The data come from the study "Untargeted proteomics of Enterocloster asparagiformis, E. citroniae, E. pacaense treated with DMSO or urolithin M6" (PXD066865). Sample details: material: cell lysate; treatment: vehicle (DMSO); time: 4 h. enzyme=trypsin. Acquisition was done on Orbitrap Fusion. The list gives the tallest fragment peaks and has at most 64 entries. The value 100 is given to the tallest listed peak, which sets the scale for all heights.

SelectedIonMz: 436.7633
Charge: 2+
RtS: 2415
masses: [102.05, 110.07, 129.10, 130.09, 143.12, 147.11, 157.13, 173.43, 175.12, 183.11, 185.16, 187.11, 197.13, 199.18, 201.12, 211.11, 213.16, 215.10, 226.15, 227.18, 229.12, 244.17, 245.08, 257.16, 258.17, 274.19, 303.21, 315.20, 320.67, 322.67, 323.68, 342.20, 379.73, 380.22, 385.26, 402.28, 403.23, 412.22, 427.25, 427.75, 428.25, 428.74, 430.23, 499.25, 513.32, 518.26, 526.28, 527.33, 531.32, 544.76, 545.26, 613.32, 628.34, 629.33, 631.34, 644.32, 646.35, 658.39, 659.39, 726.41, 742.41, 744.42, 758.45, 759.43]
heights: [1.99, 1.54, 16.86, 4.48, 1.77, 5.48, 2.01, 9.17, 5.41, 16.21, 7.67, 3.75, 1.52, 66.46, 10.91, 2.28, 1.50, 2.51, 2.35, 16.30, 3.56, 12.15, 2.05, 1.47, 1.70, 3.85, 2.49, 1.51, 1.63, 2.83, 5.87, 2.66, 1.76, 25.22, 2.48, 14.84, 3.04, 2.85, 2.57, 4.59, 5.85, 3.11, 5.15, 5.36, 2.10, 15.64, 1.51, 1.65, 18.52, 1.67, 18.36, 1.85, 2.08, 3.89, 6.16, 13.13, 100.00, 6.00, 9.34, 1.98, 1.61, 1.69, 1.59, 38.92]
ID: ILDEVRK (99%)
Calculated monoisotopic mass: 871.5127 Da; Precursor error: -0.8 ppm; Matched intensity: 65%; Bond coverage: 6 of 6; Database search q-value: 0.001
Ion assignments:
646.35: y5
199.18: a2
759.43: y6
380.22: y6^2
531.32: y4
129.10: y1-H2O
227.18: b2
402.28: y3
201.12: int LD-CO
323.68: y5^2
428.25: p-NH3^2
147.11: y1
130.09: y1-NH3
629.33: y5-NH3
229.12: int LD
342.20: b3
303.21: y2
385.26: y3-NH3
513.32: y4-H2O
628.34: y5-H2O
245.08: int DE
102.05: immonium E
742.41: y6-NH3
257.16: y4-H2O^2